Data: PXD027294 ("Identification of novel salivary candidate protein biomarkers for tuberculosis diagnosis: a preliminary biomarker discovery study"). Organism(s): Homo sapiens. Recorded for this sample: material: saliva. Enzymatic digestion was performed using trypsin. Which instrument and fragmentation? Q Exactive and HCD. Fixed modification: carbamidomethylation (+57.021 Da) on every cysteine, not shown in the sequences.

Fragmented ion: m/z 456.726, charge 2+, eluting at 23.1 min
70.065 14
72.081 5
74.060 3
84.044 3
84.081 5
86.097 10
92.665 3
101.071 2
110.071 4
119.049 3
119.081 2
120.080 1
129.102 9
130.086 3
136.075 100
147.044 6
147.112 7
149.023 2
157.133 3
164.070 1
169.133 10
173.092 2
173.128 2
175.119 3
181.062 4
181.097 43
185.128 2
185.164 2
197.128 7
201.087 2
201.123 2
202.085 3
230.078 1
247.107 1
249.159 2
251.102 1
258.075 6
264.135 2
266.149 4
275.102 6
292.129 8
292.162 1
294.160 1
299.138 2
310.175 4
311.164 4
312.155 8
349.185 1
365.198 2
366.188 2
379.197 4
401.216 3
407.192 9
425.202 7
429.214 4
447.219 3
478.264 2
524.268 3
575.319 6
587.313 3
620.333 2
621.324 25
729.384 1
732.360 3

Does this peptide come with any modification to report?
Yes, the peptide carries formylation on S5.

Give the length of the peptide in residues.
7 residues long.

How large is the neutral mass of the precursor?
In daltons, 911.437, from (m/z − 1.00728) × 2.

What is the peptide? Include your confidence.
YQPVS[Formyl]YK
Match probability: 90%

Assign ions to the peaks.
70.07,immonium P
72.08,immonium V
84.04,immonium Q-NH3
84.08,immonium K-NH3
101.07,immonium Q
129.10,y1-H2O
130.09,y1-NH3
136.08,immonium Y
147.11,y1
169.13,PV-CO internal
197.13,PV internal
264.14,a2
275.10,b2-NH3
292.13,b2
292.16,y2-H2O
310.18,y2
311.16,y5 2+
312.16,PVS[Formyl] internal
366.19,y6-H2O 2+
407.19,y3-H2O
425.20,y3
524.27,y4
621.32,y5
732.36,y6-NH3

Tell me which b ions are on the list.
b2.

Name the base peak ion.
m/z 136.075, ion immonium Y, the immonium ion of tyrosine.

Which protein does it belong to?
Pancreatic alpha-amylase (AMY2A, P04746), residues 77 to 83 (not unique: other genes encoding it, 2).